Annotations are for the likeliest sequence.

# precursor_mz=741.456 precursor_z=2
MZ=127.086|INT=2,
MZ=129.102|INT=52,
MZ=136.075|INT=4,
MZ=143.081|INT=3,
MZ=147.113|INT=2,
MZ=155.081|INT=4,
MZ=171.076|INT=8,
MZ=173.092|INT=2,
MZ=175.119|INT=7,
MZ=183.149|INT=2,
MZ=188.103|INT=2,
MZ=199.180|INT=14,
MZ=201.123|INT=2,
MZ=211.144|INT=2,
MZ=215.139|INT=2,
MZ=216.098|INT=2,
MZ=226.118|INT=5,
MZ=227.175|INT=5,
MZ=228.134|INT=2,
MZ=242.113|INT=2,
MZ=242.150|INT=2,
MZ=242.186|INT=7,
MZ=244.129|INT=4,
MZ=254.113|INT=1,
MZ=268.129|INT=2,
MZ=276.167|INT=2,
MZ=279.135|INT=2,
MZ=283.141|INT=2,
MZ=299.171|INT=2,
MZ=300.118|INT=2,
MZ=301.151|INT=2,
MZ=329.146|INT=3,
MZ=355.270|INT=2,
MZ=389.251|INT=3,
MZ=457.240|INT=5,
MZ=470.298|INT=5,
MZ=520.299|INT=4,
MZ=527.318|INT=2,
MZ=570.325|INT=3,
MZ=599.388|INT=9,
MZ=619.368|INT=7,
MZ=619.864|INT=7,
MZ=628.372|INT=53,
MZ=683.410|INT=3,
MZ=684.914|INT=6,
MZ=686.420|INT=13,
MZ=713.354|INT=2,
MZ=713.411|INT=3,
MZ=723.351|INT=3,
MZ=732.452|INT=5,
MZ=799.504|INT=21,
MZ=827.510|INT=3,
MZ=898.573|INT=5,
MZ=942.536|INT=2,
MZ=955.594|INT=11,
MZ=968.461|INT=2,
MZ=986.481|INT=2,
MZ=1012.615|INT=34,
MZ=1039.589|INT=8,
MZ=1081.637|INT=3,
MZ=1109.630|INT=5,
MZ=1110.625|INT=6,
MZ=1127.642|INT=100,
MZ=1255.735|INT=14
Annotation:
175.12: y1 +R
276.17: y2 +T
389.25: y3 +L
599.39: y5 +PI
686.42: y6 +S
799.50: y7 +L
898.57: y8 +V
955.59: y9 +G
1012.62: y10 +G
1127.64: y11 +D
1255.74: y12 +K
628.37: y12^2+
684.91: y13^2+ +L
227.18: b2 +LL
355.27: b3 +K
470.30: b4 +D
527.32: b5 +G
683.41: b7 +GV
1109.63: y11-H2O
1110.63: y11-NH3
619.37: y12-H2O^2+
619.86: y12-NH3^2+
199.18: a2
732.45: parent-H2O^2+
183.15: internal PI-CO
201.12: internal LS
211.14: internal PI
215.14: internal LT
242.19: internal LK
244.13: internal KD
301.15: internal KDG
329.15: internal DGGV
Sequence: LLKDGGVLSPILTR
Probability: 99%
PTMs: none; Calculated monoisotopic mass: 1480.8977 Da; Cleavages seen: 12 of 13; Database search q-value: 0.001; Neutral mass: 1480.897 Da

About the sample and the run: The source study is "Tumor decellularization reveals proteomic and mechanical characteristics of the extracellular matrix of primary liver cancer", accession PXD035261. The sample under study is from Homo sapiens. The protease here was trypsin. Fragmentation by HCD; spectra measured on Orbitrap Fusion Lumos.